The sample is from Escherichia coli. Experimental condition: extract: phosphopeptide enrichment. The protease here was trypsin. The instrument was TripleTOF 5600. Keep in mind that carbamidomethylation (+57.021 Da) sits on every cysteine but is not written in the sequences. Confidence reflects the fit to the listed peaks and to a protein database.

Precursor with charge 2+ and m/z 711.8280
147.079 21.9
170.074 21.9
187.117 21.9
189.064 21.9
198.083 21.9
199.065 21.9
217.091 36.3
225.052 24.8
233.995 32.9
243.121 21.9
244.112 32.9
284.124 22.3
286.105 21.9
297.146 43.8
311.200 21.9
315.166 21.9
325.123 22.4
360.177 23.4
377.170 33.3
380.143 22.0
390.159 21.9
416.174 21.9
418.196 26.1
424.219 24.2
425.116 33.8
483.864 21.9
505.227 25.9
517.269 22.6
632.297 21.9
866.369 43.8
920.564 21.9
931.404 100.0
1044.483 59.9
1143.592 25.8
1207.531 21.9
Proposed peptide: QSVLEM[+15.9949]SDVNER
Probability correct: 0.90
Mods: oxidation on M6
Mass error: -3.0 ppm
Share of listed intensity explained: 11%
Bonds covered: 4 of 11
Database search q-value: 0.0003
Protein: Lon protease (lon, P0A9M0)
Measured neutral mass: 1421.641 Da
Order taken from the database: Q1-V3, L4-E5, M6-S7, V9-R12
Assignments: 315.166: b3 | 517.269: y4 | 632.297: y5 | 866.369: y7